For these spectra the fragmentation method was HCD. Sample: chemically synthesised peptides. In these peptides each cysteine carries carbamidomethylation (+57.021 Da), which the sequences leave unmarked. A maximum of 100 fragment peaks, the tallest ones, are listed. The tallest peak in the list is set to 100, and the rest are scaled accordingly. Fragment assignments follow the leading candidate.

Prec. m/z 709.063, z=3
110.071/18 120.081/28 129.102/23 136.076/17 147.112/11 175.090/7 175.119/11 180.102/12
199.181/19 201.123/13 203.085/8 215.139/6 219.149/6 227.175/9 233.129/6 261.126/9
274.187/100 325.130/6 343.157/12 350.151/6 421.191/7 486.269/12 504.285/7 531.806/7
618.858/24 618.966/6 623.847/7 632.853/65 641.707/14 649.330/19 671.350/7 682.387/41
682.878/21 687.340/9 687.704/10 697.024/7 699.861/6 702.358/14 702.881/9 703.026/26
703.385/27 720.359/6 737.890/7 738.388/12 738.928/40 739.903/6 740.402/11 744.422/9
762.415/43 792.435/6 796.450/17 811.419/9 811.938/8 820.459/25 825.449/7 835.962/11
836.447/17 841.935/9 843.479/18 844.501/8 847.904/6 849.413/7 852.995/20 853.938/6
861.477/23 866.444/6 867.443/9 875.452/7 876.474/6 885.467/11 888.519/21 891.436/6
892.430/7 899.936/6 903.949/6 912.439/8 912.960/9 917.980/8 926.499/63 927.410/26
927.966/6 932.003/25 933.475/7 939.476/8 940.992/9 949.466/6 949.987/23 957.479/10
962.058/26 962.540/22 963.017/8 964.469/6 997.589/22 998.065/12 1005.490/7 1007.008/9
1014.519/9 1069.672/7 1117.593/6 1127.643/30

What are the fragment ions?
175.119 (y1 +R), 274.187 (y2 +V), 486.269 (y4 +PD), 649.330 (y5 +Y), 762.415 (y6 +L), 861.477 (y7 +V), 796.450 (y14++), 852.995 (y15++ +L), 888.519 (y16++ +A), 962.058 (y17++ +F), 641.707 (y17+++), 203.085 (b2 +MA), 350.151 (b3 +F), 421.191 (b4 +A), 1127.643 (b11), 632.853 (b12++ +H), 682.387 (b13++ +V), 738.928 (b14++ +L), 820.459 (b15++ +Y), 926.499 (b17++ +PD), 843.479 (y7-H2O), 623.847 (b12-H2O++), 811.938 (b15-NH3++), 917.980 (b17-NH3++), 175.090 (a2), 703.385 (prec-NH3+++), 199.181 (LL-CO internal), 227.175 (LL internal), 110.071 (immonium H), 120.081 (immonium F), 136.076 (immonium Y)

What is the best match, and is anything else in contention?
MAFALLRPVGAHVLYPDVR, very strong